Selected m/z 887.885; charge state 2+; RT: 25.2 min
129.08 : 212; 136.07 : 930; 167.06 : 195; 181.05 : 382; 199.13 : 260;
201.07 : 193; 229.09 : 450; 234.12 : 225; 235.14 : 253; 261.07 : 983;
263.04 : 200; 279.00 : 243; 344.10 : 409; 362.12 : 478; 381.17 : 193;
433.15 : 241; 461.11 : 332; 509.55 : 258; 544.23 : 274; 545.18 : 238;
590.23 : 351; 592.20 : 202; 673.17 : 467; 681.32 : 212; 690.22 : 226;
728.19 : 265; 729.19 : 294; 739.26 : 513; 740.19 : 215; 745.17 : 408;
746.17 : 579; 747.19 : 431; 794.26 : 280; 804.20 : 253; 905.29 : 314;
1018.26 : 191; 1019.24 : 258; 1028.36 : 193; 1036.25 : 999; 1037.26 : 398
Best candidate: KNNC(cam)GVMTMPTYVEM
P(correct): 0.90
PTMs: carbamidomethylation on C4
Share of listed intensity explained: 34%
Cleavages seen: 5 of 14
Assignments: 136.07 imm(Y) | 279.00 y2 | 673.17 b6 | 739.26 y6 | 740.19 y6 isotope | 804.20 b7 | 905.29 b8 | 1018.26 b9-H2O | 1019.24 b9-NH3 | 1036.25 b9 | 1037.26 b9 isotope

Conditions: The study covers Drosophila melanogaster and Homo sapiens. The sample was digested using trypsin. Note that the instrument was Orbitrap Fusion. Low-resolution MS/MS; allow 0.5 m/z on fragment masses.